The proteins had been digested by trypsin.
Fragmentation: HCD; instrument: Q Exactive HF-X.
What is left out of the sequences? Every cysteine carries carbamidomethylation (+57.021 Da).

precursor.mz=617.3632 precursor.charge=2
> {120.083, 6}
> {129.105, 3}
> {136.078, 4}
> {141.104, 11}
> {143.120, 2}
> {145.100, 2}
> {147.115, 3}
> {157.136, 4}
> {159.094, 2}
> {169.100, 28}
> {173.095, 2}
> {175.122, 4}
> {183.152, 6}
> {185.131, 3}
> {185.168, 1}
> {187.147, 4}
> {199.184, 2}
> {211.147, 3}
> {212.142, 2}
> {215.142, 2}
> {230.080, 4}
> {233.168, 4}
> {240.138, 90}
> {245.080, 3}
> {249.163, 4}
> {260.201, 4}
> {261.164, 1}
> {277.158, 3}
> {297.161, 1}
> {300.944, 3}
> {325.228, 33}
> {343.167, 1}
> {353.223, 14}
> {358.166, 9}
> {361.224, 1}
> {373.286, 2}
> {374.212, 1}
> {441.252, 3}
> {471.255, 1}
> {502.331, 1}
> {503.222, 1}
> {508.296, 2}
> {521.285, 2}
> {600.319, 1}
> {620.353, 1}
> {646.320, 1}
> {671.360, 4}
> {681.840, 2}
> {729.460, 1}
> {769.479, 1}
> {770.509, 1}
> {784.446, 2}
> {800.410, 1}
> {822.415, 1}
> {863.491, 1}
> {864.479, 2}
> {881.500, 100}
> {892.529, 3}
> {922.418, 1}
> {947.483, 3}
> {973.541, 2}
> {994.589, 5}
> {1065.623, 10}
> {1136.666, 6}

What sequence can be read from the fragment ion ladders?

The precursor, m/z 617.3632 with charge state 2+, has neutral mass 1232.712 Da.

Starting from water plus a proton (19.018), the y series reads from the C-terminus:
y1 175.122: +156.104 = R
y3 361.224: +186.102 = a gap that could be S + V
y4 508.296: +147.072 = F
y5 671.360: +163.064 = Y
y6 784.446: +113.086 = L/I
y7 881.500: +97.054 = P
y8 994.589: +113.089 = L/I
y9 1065.623: +71.034 = A
y10 1136.666: +71.043 = A
Whole peptide (MH+) minus the last y ion: 97.05 = P

b series from the N-terminal end, starting value H+ (1.007):
b2 169.100: +168.093 = a gap that could be A + P
b3 240.138: +71.038 = A
b4 353.223: +113.085 = L/I

Together the steps give PAALPLYF[gap 186.102]R, with each open stretch written as its mass. Mass does not tell L from I, so L stands for either.

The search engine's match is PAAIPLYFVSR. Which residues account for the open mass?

Gap 186.102 -> VS (186.100)
The peptide's calculated mass is 1232.692 Da.

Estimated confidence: 0.99
Peak identities:
- imm(F), 120.083
- imm(Y), 136.078
- a2+, 141.104
- AI-CO internal, 157.136
- b2+, 169.100
- y1+, 175.122
- IP-CO internal, 183.152
- AI internal, 185.131
- IP internal, 211.147
- a3+, 212.142
- b3+, 240.138
- LY-CO internal, 249.163
- LY internal, 277.158
- a4+, 325.228
- b4+, 353.223
- y3+, 361.224
- PLY internal, 374.212
- y7++, 441.252
- y4+, 508.296
- PLYF internal, 521.285
- PLYFV internal, 620.353
- y5+, 671.360
- y6+, 784.446
- y7-H2O+, 863.491
- y7-NH3+, 864.479
- y7+, 881.500
- y8+, 994.589
- y9+, 1065.623
- y10+, 1136.666